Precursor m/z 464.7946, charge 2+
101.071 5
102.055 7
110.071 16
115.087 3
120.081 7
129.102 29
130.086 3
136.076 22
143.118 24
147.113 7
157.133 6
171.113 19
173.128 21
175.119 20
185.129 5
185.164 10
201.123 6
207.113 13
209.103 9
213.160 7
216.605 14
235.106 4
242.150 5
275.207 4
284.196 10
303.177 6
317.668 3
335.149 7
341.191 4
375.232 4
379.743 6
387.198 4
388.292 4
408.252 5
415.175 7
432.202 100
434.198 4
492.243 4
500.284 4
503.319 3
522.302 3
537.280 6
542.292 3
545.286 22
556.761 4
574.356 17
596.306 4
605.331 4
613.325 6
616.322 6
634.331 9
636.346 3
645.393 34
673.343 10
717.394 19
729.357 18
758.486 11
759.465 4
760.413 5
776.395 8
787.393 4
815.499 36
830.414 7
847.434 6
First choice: LGLAADLKK
Conf.: secure
Mods: none
Calculated monoisotopic mass: 927.5753 Da
Observed mass: 927.575 Da
Order not fixed by the main ion series: none
Ions assigned: y8 = 815.499, y6 = 645.393, y1-H2O = 129.102, a2 = 143.118, b2 = 171.113, y5 = 574.356, b3 = 284.196, y1 = 147.113, y7^2 = 379.743, y8^2 = 408.252, int GLA = 242.150, y3 = 388.292, y2 = 275.207, y1-NH3 = 130.086, y4 = 503.319
Probably mixed in: AYKEINGALPC(+57.02)R [z=3] - y1 = 175.119, b2 = 235.106, y2 = 335.149, y3 = 432.202, b4 = 492.243, y4 = 545.286, b5 = 605.331, y5 = 616.322, y6 = 673.343, b7 = 776.395, y7 = 787.393, b8 = 847.434

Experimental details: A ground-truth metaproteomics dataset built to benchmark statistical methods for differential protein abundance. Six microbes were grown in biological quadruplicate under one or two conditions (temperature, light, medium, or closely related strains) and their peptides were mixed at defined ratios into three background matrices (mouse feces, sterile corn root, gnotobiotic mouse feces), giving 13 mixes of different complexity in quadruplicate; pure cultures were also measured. The protease here was trypsin. Acquisition details: instrument Orbitrap Exploris 480, fragmentation HCD.